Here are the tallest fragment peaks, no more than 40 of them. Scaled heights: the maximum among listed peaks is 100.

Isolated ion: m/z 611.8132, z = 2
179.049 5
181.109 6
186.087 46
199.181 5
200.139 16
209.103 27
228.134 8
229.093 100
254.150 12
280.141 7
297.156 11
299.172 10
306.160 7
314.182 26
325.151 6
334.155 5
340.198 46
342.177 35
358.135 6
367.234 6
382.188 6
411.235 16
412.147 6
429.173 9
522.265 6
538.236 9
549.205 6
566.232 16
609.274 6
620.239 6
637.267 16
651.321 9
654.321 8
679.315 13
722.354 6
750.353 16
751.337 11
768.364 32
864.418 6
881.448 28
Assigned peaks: y3 340.198, y4 411.235, y6 654.321, y7 768.364, y8 881.448, b2 229.093, b3 342.177, y5-H2O 522.265, y7-H2O 750.353, y7-NH3 751.337, y8-NH3 864.418, b3-NH3 325.151, a3 314.182, int. AH-CO 181.109, int. NL-CO 200.139, int. AH 209.103, int. NL 228.134, int. AHA 280.141, int. NNE 358.135, int. NNEA 429.173
Leading candidate: (carb)-ANLLNNEAHAI
Probability correct: 99%
Close rivals: none in contention
Mods: carbamylation on the N-terminus; Theoretical neutral mass: 1221.6102 Da; Intensity explained: 67%; Bond coverage: 6 of 10; Protein: ATP-dependent DNA helicase Q1 (RECQL, P46063); Location: 576-586; Species: Homo sapiens; Order not fixed by the main ion series: A1-N2, N6-E7, H9-I11

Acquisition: Source organism: Homo sapiens. The sample: clinical group: histologically normal; time: adult; material: CD4+ T cells; extract: basic reversed-phase peptide fractionation; method: basic reversed-phase fractionation, LTQ Orbitrap Elite; fraction: 14. The method of fragmentation was HCD.